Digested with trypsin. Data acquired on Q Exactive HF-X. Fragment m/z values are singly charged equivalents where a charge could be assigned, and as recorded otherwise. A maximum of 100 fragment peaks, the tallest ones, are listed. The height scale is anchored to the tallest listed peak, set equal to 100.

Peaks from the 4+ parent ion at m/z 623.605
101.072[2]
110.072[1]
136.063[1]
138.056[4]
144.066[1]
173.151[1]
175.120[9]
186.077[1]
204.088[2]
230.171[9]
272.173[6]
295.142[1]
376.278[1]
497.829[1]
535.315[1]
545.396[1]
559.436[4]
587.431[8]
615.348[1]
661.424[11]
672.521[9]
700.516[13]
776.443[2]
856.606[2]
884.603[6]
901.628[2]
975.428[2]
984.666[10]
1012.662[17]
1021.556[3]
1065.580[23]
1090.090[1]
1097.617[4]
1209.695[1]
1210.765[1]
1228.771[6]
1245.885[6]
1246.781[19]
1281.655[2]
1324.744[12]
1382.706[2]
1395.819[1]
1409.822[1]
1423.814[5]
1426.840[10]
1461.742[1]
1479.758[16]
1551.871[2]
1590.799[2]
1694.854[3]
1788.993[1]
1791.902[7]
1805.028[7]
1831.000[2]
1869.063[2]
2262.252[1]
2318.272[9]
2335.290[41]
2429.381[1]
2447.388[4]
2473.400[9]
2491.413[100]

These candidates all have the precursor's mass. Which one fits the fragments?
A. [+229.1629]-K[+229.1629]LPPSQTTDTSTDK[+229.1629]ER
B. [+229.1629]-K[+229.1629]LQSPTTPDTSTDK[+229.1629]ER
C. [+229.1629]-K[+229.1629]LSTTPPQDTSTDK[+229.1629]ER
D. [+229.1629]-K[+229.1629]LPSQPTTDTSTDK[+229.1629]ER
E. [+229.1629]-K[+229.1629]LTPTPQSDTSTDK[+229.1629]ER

It is D, [+229.1629]-K[+229.1629]LPSQPTTDTSTDK[+229.1629]ER.

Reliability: 99%
Peak annotations:
101.072 Q immonium
175.120 y1+
230.171 intact tag
497.829 b5-H2O++
559.436 a1+
587.431 b1+
661.424 y3+
672.521 a2+
700.516 b2+
856.606 a4+
884.603 b4+
984.666 a5+
1012.662 b5+
1065.580 y7+
1210.765 b7+
1281.655 y9+
1382.706 y10+
1409.822 b9-NH3+
1426.840 b9+
1461.742 y11-H2O+
1479.758 y11+
1590.799 y12-NH3+
1694.854 y13+
1791.902 y14+
1831.000 b13+
2491.413 precursor+